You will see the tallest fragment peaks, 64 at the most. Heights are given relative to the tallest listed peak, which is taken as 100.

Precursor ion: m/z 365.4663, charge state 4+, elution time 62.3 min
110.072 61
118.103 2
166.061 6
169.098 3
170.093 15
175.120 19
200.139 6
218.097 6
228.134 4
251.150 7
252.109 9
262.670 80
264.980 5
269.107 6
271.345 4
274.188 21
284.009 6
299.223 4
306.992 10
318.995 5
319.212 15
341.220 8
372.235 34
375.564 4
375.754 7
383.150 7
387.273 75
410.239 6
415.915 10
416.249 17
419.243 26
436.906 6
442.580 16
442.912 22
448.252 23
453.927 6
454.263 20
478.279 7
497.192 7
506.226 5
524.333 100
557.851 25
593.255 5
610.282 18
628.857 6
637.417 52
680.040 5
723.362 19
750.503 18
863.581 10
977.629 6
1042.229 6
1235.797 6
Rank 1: VNMHNLLIHLVR [almost certain]
Modified residues: none; Calculated mass: 1457.8289 Da; Mass error: +4.9 ppm; From protein: Coiled-coil domain-containing protein 183 (CCDC183, Q5T5S1); Residues: 104-115; Organism: Homo sapiens; Residues whose order the peaks leave open: none
Matched peaks:
y4+	524.333
y4++	262.670
y3+	387.273
imm(H)	110.072
y5+	637.417
y9+++	372.235
y9++	557.851
y2+	274.188
y1+	175.120
y6+	750.503
y5++	319.212
y7+	863.581
y10+++	415.915
internal-HN	252.109
internal-NLL	341.220
internal-NMH	383.150
internal-IH	251.150
internal-HNLL	478.279
internal-NMHN	497.192
y6++	375.754
y8+	977.629
internal-NL-CO	200.139
y11+++	453.927
internal-MH	269.107
internal-NL	228.134

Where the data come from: The sample was obtained from Homo sapiens. The enzyme used for digestion was trypsin. Fragmentation type: HCD.